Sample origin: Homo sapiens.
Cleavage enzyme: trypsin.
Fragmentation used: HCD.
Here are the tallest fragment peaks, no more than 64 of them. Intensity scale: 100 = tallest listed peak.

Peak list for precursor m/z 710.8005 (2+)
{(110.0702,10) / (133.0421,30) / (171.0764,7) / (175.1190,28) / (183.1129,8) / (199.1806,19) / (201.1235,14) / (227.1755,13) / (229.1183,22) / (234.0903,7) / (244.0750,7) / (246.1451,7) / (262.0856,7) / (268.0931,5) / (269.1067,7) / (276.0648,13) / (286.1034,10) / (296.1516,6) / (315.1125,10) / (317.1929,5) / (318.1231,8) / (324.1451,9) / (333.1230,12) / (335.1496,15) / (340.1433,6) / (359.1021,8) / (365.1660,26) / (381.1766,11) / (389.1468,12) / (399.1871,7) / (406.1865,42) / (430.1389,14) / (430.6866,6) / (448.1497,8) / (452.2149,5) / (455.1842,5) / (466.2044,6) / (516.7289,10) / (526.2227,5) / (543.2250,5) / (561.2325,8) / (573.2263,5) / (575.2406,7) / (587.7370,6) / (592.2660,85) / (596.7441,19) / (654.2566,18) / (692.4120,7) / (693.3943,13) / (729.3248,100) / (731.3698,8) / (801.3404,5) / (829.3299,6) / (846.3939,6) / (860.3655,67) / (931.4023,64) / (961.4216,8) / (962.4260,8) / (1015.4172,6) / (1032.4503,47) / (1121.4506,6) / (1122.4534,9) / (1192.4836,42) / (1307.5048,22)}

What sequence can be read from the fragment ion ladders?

Precursor record: m/z 710.8005 | charge 2+ | neutral mass 1419.586 Da.

y series from the C-terminal end, starting value H2O + H+ (19.018):
y1 175.1190: +156.1012 = R
y2 335.1496: +160.0306 = C(+57.02)
y3 406.1865: +71.0369 = A
y4 592.2660: +186.0795 = W
y5 729.3248: +137.0588 = H
y6 860.3655: +131.0407 = M
y7 931.4023: +71.0368 = A
y8 1032.4503: +101.0480 = T
y9 1192.4836: +160.0333 = C(+57.02)
y10 1307.5048: +115.0212 = D
Step from the final y ion to the whole peptide (MH+): 113.09 = L/I

From the N-terminus, the b series, with one proton (1.007) as its origin:
b2 229.1183: +228.1110 = possibly D + L/I, or E + V, or M + P
b3 389.1468: +160.0285 = C(+57.02)
b5 561.2325: +172.0857 = possibly A + T
b7 829.3299: +268.0974 = possibly H + M
b8 1015.4172: +186.0873 = W
MH+ - H2O - last b ion: 387.17 = a stretch that the mass alone does not identify

The matched sequence, LDC[+57.0215]TAMHWAC[+57.0215]R, has a theoretical mass of 1419.585 Da. Caveat: nothing in these steps tells L from I.

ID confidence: very high, 99%
Annotation: imm(H) at 110.0702 | imm(C(cam)) at 133.0421 | y1 at 175.1190 | a2 at 201.1235 | b2 at 229.1183 | internal C[+57.0215]T-CO at 234.0903 | internal C[+57.0215]T-H2O at 244.0750 | internal C[+57.0215]T at 262.0856 | internal MH at 269.1067 | internal DC[+57.0215] at 276.0648 | internal HW-CO at 296.1516 | internal C[+57.0215]TA-H2O at 315.1125 | y2-NH3 at 318.1231 | internal HW at 324.1451 | internal C[+57.0215]TA at 333.1230 | y2 at 335.1496 | internal AMH at 340.1433 | y5++ at 365.1660 | b3 at 389.1468 | y3 at 406.1865 | y6++ at 430.6866 | internal DC[+57.0215]TA at 448.1497 | internal MHW at 455.1842 | y7++ at 466.2044 | y8++ at 516.7289 | internal AMHW at 526.2227 | b5-H2O at 543.2250 | b5 at 561.2325 | y4-NH3 at 575.2406 | y9-H2O++ at 587.7370 | y4 at 592.2660 | y9++ at 596.7441 | y10++ at 654.2566 | y5 at 729.3248 | a7 at 801.3404 | b7 at 829.3299 | y6 at 860.3655 | y7 at 931.4023 | b8 at 1015.4172 | y8 at 1032.4503 | y9 at 1192.4836 | y10 at 1307.5048